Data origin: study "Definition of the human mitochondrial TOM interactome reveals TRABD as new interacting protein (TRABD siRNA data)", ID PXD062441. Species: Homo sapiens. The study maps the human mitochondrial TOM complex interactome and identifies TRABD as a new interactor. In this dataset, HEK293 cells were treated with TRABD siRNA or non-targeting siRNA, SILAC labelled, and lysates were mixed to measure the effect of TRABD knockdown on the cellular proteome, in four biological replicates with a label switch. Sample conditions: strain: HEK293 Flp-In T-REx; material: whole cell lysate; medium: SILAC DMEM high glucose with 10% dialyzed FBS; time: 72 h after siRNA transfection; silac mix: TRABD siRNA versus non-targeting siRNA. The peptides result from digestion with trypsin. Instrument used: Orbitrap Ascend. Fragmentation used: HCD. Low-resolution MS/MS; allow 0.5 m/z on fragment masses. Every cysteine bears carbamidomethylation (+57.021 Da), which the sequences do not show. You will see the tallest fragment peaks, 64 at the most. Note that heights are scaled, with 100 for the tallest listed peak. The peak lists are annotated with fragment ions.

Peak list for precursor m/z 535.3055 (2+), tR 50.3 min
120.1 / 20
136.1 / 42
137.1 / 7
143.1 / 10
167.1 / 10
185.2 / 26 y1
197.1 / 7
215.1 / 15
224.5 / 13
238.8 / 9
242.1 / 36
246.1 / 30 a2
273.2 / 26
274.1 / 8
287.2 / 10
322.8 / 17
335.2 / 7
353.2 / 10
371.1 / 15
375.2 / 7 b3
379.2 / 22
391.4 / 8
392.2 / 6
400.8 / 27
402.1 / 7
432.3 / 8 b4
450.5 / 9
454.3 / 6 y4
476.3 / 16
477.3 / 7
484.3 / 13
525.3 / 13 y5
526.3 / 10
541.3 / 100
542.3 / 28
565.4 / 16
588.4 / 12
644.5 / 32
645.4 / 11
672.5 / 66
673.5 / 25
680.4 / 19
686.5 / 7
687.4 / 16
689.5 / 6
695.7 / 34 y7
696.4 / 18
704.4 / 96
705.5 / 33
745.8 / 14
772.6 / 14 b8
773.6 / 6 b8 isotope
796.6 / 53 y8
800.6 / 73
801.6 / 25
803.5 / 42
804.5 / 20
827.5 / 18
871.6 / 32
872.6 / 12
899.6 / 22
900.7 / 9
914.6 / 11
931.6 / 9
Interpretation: CLTGLAVGLR[Label:13C(6)15N(4)]
Estimated confidence: 80%